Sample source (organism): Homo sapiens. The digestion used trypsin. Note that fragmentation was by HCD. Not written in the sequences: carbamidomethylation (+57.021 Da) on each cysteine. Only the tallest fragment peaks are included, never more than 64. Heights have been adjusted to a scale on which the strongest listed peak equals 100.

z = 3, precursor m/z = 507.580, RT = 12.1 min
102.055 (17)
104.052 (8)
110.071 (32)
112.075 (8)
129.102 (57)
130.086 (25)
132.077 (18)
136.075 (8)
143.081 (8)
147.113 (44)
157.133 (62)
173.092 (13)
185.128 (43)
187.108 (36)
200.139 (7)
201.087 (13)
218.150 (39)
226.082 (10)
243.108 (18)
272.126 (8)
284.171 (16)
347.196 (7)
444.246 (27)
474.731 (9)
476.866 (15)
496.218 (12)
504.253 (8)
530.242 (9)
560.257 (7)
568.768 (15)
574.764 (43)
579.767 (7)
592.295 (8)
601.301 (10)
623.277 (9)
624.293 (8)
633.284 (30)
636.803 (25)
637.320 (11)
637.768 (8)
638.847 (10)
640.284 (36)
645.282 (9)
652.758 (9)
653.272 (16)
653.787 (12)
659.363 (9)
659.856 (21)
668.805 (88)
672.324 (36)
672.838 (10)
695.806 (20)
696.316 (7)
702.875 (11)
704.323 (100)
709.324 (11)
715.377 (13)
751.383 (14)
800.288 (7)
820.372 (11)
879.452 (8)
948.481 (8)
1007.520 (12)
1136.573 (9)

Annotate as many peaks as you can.
- 102.055: immonium E
- 104.052: immonium M
- 129.102: y1-18
- 130.086: y1-17
- 143.081: internal AA
- 147.113: y1
- 157.133: a2
- 173.092: internal AE-28
- 185.128: b2
- 200.139: y2-18
- 201.087: internal AE
- 218.150: y2
- 272.126: internal AAE
- 347.196: y3
- 504.253: y8^2
- 560.257: y9-17^2
- 568.768: y9^2
- 623.277: y5
- 624.293: b6-18
- 633.284: y10^2
- 636.803: y11-64^2
- 668.805: y11^2
- 672.324: y12-64^2
- 695.806: y12-17^2
- 704.323: y12^2

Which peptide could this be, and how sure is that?
LAAEEQQKEM(ox)EAK (99%)

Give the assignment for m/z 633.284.
What appears at m/z 633.284 is y10^2, namely the last 10 residues (EEQQKEMEAK), charge 2+.